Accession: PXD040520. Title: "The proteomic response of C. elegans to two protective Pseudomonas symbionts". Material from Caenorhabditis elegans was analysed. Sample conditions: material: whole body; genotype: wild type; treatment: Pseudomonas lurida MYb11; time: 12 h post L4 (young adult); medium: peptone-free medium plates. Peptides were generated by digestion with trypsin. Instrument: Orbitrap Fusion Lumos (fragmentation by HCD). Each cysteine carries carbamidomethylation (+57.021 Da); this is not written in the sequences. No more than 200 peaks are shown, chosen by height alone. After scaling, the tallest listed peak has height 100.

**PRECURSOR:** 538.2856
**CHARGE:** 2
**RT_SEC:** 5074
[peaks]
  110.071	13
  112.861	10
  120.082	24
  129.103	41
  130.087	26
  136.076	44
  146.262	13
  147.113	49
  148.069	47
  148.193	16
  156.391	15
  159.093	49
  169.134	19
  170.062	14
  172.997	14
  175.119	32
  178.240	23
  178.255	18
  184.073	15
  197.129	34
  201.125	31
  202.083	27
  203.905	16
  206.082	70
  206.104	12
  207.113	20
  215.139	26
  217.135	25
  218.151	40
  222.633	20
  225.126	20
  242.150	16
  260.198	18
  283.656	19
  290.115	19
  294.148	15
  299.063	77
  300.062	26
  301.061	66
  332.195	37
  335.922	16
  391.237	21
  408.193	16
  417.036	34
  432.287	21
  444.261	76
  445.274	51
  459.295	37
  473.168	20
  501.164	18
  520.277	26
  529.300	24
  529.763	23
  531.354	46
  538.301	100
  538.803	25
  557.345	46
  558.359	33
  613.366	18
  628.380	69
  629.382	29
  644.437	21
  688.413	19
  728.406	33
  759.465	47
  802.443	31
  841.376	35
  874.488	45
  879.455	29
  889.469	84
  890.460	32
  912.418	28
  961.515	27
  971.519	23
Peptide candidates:
  NSDDIVTALK [99%]
Modifications: none
Calculated monoisotopic mass: 1074.5557 Da
Mass error: +0.9 ppm
Bonds covered: 8 of 9
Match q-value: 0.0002
From protein: C-type LECtin (hrg-11.3, G5ECR0)
Location: 1547-1556
Species: Caenorhabditis elegans
Residues whose order the peaks leave open: T7-A8
Identified fragments: 129.103 is y1-H2O; 130.087 is y1-NH3; 147.113 is y1; 184.073 is b2-H2O; 202.083 is b2; 260.198 is y2; 432.287 is y4; 531.354 is y5; 644.437 is y6; 759.465 is y7; 874.488 is y8; 961.515 is y9